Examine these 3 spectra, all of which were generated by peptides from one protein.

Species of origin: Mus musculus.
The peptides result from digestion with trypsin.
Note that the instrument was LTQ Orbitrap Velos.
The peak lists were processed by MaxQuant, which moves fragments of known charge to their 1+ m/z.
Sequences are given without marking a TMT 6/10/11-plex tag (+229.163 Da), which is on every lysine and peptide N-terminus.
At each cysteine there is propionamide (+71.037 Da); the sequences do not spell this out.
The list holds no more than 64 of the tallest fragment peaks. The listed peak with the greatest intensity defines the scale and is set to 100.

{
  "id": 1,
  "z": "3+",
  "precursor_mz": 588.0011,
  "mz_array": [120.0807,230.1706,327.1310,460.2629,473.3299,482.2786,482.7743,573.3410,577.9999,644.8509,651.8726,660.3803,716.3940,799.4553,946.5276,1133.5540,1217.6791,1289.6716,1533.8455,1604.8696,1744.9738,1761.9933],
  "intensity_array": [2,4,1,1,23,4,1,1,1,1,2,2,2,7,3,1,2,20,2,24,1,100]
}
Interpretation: TEISFRPNDPK
Assignment confidence: confident, 99%
Peak annotations: F immonium = 120.0807, intact tag = 230.1706, int PND = 327.1310, b2+ = 460.2629, y2+ = 473.3299, b6++ = 482.2786, b3+ = 573.3410, y9++ = 651.8726, b4+ = 660.3803, y10++ = 716.3940, y5+ = 799.4553, b6-NH3+ = 946.5276, b9+ = 1289.6716, precursor+ = 1761.9933

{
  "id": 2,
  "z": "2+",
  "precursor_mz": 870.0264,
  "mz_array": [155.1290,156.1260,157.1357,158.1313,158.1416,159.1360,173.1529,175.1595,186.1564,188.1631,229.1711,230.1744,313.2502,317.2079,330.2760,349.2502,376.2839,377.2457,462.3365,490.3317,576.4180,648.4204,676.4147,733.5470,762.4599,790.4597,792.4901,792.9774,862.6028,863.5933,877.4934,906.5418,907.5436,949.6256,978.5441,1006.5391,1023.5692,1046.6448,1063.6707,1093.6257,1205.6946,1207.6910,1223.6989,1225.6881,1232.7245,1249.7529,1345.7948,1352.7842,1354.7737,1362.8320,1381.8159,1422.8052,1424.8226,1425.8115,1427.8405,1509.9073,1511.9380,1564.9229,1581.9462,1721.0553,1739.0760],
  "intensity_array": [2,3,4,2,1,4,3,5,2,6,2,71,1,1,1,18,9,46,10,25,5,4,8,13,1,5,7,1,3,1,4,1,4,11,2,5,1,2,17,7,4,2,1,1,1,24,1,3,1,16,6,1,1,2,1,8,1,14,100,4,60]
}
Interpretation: FIWNSEKK
Assignment confidence: confident, 99%
Peak annotations: intact tag = 230.1744, a1+ = 349.2502, y1+ = 376.2839, b1+ = 377.2457, a2+ = 462.3365, b2+ = 490.3317, a3+ = 648.4204, b3+ = 676.4147, y2+ = 733.5470, a4+ = 762.4599, b4+ = 790.4597, b5+ = 877.4934, y4+ = 949.6256, a6+ = 978.5441, b6+ = 1006.5391, y5-NH3+ = 1046.6448, y5+ = 1063.6707, y6-NH3+ = 1232.7245, y6+ = 1249.7529, b7-H2O+ = 1345.7948, y7+ = 1362.8320, precursor+ = 1739.0760

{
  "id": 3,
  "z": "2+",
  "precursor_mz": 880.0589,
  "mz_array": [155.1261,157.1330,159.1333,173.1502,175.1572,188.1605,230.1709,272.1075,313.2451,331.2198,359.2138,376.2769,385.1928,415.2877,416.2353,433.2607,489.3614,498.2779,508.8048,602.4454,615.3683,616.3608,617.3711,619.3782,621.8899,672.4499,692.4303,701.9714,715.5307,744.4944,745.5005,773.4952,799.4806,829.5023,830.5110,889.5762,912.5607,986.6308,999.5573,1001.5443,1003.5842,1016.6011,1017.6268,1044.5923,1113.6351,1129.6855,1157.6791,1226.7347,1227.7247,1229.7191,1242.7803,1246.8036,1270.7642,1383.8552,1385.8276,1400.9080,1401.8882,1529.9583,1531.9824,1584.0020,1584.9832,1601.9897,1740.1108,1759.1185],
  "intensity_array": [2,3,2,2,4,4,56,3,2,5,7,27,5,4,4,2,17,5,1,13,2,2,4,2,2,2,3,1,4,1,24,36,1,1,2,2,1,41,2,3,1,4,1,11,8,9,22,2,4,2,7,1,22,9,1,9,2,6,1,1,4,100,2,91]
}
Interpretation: EGKPCIIIK
Assignment confidence: confident, 99%
Peak annotations: intact tag = 230.1709, int PC = 272.1075, a1+ = 331.2198, b1+ = 359.2138, y1+ = 376.2769, int PCI = 385.1928, int GK = 415.2877, b2+ = 416.2353, y2+ = 489.3614, int PCII = 498.2779, y3+ = 602.4454, y7++ = 672.4499, b8++ = 692.4303, y4+ = 715.5307, a3+ = 745.5005, b3+ = 773.4952, y5+ = 889.5762, y6+ = 986.6308, a5+ = 1016.6011, b5+ = 1044.5923, a6+ = 1129.6855, b6+ = 1157.6791, b7+ = 1270.7642, b8+ = 1383.8552, y8+ = 1400.9080, precursor+ = 1759.1185

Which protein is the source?
Sodium/potassium-transporting ATPase subunit beta-1 (Atp1b1, P14094).

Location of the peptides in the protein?
FIWNSEKK (15-22), TEISFRPNDPK (86-96), EGKPCIIIK (171-179).

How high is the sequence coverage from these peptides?
Coverage by residue: 28 of 304 (9%).